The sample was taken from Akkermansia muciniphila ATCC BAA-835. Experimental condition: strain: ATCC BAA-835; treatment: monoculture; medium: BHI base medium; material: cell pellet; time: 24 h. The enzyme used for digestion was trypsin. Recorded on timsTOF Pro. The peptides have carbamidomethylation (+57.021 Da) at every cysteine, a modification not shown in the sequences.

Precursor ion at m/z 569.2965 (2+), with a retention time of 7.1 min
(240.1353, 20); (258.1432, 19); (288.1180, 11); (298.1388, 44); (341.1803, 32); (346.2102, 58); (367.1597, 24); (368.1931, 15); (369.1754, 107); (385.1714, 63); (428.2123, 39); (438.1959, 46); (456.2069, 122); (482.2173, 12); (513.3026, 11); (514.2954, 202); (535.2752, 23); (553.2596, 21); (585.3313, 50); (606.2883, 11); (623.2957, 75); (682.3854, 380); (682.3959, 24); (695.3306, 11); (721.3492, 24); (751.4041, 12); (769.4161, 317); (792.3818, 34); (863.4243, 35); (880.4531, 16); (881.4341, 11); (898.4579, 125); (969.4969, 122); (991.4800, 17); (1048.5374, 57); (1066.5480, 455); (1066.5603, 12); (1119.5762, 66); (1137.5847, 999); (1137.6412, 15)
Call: APAESPAPAAQK (prob. 99%)
Modifications: none | Calculated mass: 1136.5826 Da | Error: -3.6 ppm | Protein's organism: Akkermansia muciniphila | Observed mass: 1136.578 Da | Residues the ladder does not order: none
Fragment assignments: 346.2102 -> y3 +AQK, 514.2954 -> y5 +PA, 585.3313 -> y6 +A, 682.3854 -> y7 +P, 769.4161 -> y8 +S, 898.4579 -> y9 +E, 969.4969 -> y10 +A, 1066.5480 -> y11 +P, 240.1353 -> b3 +APA, 369.1754 -> b4 +E, 456.2069 -> b5 +S, 553.2596 -> b6 +P, 721.3492 -> b8 +AP, 792.3818 -> b9 +A, 863.4243 -> b10 +A, 991.4800 -> b11 +Q, 258.1432 -> y2-NH3, 751.4041 -> y8-H2O, 880.4531 -> y9-H2O, 881.4341 -> y9-NH3, 1048.5374 -> y11-H2O, 438.1959 -> b5-H2O, 606.2883 -> b7-H2O, 341.1803 -> a4, 428.2123 -> a5, 1137.5847 -> precursor, 288.1180 -> AES internal, 298.1388 -> PAE internal, 368.1931 -> PAAQ internal, 385.1714 -> PAES internal